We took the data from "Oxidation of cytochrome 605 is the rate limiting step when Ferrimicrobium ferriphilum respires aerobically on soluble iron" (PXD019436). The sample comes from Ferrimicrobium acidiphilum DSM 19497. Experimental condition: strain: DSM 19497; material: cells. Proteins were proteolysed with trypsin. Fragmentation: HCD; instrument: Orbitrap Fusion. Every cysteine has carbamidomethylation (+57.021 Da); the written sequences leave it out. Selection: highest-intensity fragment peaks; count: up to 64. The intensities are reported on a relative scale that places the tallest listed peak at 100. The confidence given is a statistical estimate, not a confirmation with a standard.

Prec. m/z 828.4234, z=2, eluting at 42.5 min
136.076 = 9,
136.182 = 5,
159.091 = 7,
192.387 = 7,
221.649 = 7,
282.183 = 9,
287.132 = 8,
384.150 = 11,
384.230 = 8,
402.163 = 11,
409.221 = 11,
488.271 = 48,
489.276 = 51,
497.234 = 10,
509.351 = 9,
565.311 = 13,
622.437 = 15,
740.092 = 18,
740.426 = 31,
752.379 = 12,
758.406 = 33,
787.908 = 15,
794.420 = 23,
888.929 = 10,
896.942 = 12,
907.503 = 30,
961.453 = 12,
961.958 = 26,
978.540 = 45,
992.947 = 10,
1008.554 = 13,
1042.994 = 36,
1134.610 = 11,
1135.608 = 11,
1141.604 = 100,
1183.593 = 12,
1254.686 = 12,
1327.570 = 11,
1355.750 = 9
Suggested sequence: ANDTIYALTQGVFSR, very high
PTMs: none | Formula: C73H114N20O24 | Calculated monoisotopic mass: 1654.8315 Da | Share of listed intensity explained: 38% | Taxon: Ferrimicrobium acidiphilum | Residues whose order the peaks leave open: A1-T4, T9-Q10, G11-V12, F13-R15
Fragment matches: 136.076: imm(Y), 384.150: b4-H2O, 402.163: b4, 409.221: y3, 497.234: b5-H2O, 565.311: y5, 794.420: y7, 907.503: y8, 978.540: y9, 1141.604: y10, 1254.686: y11